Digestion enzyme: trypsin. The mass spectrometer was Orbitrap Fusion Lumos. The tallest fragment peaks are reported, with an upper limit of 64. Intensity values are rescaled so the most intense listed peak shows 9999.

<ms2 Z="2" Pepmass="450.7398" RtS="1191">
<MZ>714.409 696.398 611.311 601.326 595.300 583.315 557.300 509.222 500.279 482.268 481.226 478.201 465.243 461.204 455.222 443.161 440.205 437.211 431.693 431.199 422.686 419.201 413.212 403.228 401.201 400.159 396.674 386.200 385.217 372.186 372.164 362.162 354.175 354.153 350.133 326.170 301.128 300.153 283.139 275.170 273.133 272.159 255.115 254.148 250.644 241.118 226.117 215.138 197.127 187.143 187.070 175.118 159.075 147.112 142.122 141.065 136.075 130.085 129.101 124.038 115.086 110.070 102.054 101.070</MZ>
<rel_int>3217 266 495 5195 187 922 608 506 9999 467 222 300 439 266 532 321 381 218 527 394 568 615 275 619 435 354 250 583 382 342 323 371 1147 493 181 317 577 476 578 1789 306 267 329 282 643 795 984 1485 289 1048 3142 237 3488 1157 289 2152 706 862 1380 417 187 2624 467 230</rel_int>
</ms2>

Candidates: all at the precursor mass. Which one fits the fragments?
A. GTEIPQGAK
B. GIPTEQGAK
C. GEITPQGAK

Candidate C, GEITPQGAK. b and y ions matched in the spectrum: 7 for A, 3 for B and 10 for C.

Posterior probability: 99%
Fragment ions: y1 at 147.112, y3 at 275.170, y4 at 403.228, y5 at 500.279, y5++ at 250.644, y6 at 601.326, y7 at 714.409, b2 at 187.070, b3 at 300.153, b4 at 401.201, y1-H2O at 129.101, y1-NH3 at 130.085, y4-H2O at 385.217, y4-NH3 at 386.200, y6-H2O at 583.315, y7-H2O at 696.398, a2 at 159.075, a3 at 272.159, int IT-CO at 187.143, int IT-H2O at 197.127, int IT at 215.138, int PQ at 226.117, int PQG at 283.139, int PQGA at 354.175, imm. Q at 101.070, imm. E at 102.054